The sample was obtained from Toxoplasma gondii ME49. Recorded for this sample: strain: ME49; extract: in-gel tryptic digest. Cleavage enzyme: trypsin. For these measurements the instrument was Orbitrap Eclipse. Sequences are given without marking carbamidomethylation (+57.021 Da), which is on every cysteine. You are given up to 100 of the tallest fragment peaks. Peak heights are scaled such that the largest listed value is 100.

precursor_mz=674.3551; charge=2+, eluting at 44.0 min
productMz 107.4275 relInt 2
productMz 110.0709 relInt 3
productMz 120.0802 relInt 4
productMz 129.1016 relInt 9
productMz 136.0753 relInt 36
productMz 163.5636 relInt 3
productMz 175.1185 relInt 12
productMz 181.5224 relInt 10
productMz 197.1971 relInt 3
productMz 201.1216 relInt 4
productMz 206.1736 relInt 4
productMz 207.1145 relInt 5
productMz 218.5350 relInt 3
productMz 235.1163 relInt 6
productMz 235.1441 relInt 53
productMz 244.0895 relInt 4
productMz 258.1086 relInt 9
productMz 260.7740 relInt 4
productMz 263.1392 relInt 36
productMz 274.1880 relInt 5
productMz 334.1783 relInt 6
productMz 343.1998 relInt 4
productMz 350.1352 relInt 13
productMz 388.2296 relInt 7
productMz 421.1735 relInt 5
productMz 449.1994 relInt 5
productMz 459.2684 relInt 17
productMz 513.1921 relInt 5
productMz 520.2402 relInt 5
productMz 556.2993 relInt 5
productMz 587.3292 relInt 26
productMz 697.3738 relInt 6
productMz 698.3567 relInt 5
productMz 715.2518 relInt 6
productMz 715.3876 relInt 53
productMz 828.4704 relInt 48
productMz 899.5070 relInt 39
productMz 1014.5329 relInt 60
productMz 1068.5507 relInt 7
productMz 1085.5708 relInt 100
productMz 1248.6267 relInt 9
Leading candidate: VYADALQQANVR
P(correct): 99%
Modified residues: none; Chemical formula: C58H94N18O19; Error: +1.0 ppm; Cleavages seen: 11 of 11
Fragment annotation: 136.0753 -> immonium Y, 175.1185 -> y1, 235.1441 -> a2, 258.1086 -> internal ADA, 263.1392 -> b2, 274.1880 -> y2, 334.1783 -> b3, 350.1352 -> internal YAD, 388.2296 -> y3, 421.1735 -> internal YADA, 449.1994 -> b4, 459.2684 -> y4, 520.2402 -> b5, 587.3292 -> y5, 698.3567 -> y6-NH3, 715.3876 -> y6, 828.4704 -> y7, 899.5070 -> y8, 1014.5329 -> y9, 1068.5507 -> y10-NH3, 1085.5708 -> y10, 1248.6267 -> y11